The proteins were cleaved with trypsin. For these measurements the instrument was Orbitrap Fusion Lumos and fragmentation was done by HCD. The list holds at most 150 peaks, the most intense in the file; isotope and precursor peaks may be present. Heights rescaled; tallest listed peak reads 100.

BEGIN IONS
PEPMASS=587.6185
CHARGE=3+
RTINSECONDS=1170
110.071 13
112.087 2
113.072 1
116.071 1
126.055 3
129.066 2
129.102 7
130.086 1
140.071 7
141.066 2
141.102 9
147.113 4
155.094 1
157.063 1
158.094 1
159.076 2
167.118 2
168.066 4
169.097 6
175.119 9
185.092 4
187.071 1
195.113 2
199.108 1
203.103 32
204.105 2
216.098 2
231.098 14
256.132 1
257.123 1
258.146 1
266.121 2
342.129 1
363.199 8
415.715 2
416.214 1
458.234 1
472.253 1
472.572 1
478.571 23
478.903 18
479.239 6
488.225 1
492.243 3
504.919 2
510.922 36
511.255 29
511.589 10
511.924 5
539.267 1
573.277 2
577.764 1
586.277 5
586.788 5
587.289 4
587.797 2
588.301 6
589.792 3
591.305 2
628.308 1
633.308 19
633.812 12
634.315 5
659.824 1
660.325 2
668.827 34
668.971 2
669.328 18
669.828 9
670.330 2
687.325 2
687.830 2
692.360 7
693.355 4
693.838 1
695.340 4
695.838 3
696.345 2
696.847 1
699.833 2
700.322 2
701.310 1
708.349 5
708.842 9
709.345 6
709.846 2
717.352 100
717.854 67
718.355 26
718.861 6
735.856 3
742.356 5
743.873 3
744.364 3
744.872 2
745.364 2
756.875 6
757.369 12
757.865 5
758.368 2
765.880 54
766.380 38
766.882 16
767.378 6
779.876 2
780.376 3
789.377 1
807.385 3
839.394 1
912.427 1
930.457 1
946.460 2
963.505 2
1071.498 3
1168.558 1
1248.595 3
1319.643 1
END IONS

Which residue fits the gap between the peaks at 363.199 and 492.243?
The two peaks differ by 129.044; this matches glutamate (E), residue mass 129.043.

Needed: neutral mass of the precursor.
First m/z − 1.00728, then × 3: 1759.834 Da.

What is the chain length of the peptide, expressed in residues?
Its length is 16 residues.

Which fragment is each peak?
mz,ion
112.087,Imm-R-17
141.066,internal-AS-18
141.102,internal-PA-28
158.094,y1-17
159.076,internal-AS
167.118,internal-PP-28
169.097,internal-PA
175.119,y1
195.113,internal-PP
203.103,a2
204.105,a2 isotope
216.098,internal-TN
231.098,b2
363.199,y3
472.253,internal-RDTV
478.571,y13^3+
478.903,y13^3+ isotope
479.239,y13^3+ 2nd isotope
492.243,y4
510.922,y14^3+
511.255,y14^3+ isotope
511.589,y14^3+ 2nd isotope
511.924,y14^3+ 3rd isotope
539.267,y9^2+
589.792,y10^2+
591.305,y5
633.308,y11^2+
633.812,y11^2+ isotope
634.315,y11^2+ 2nd isotope
659.824,y12-18^2+
668.827,y12^2+
669.328,y12^2+ isotope
669.828,y12^2+ 2nd isotope
670.330,y12^2+ 3rd isotope
692.360,y6
699.833,b13^2+
708.349,y13-18^2+
708.842,y13-17^2+
709.345,y13-17^2+ isotope
709.846,y13-17^2+ 2nd isotope
717.352,y13^2+
717.854,y13^2+ isotope
718.355,y13^2+ 2nd isotope
718.861,y13^2+ 3rd isotope
756.875,y14-18^2+
757.369,y14-17^2+
757.865,y14-17^2+ isotope
758.368,y14-17^2+ 2nd isotope
765.880,y14^2+
766.380,y14^2+ isotope
766.882,y14^2+ 2nd isotope
767.378,y14^2+ 3rd isotope
789.377,y7-18
807.385,y7
946.460,y8-17

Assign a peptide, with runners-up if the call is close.
TEPPASTNRDTVESTR
Match confidence: very strong